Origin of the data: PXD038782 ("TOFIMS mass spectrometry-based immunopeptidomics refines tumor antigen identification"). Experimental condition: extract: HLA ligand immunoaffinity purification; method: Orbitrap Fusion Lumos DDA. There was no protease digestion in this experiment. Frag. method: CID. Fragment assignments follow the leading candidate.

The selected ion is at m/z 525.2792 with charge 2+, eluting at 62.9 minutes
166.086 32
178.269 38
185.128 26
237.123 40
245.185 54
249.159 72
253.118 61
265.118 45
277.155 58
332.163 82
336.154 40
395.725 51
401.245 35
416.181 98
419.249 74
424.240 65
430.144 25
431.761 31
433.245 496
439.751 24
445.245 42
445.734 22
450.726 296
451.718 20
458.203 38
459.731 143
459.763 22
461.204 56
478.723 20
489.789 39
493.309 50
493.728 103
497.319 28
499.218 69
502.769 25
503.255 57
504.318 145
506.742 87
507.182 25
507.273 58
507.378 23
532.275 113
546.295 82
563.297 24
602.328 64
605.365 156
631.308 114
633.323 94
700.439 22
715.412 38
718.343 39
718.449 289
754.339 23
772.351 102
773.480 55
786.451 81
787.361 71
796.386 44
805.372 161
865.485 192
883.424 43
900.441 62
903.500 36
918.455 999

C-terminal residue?
L/I = leucine or isoleucine.

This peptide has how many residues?
Residue count: 9.

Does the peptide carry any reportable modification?
No modifications to list.

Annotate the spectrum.
mz,ion
245.19,y2
419.25,y4
503.26,b4
631.31,b5
718.34,b6
787.36,b7-H2O
805.37,b7
900.44,b8-H2O
918.46,b8

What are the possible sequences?
LPYEQSSLL
Conf.: 99%
Also possible: n/a